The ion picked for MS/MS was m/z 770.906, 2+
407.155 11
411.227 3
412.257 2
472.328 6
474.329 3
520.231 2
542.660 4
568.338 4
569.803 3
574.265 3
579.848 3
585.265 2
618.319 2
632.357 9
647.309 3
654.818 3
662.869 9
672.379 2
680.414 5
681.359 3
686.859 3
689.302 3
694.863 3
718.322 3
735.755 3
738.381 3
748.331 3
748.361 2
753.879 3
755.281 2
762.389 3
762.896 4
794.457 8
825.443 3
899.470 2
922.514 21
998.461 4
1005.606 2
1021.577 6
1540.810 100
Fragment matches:
y6	680.414
y7 +N	794.457
y8 +Q	922.514
y9 +V	1021.577
y11^2 +EL	632.357
b3 +YNE	407.155
b4 +L	520.231
b8	998.461
parent-NH3^2	762.389
parent	1540.810
parent-NH3^2 iso1	762.896
Candidate peptides:
  YNELVQNHAALLR, probability 99%
Modifications: none; Intensity explained: 66%; Bonds covered: 7 of 12; Protein match: Huntingtin-interacting protein 1 (HIP1, F1MWF0); Location: 476-488; Species: Bos taurus; Measured neutral mass: 1539.797 Da; Order taken from the database: Y1-N2, A9-R13

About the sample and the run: The specimen is from Bos taurus. Sample conditions: material: pool of 4 embryos; time: 4-6 cell stage. Enzyme used for proteolysis: trypsin. Instrument for these spectra: timsTOF.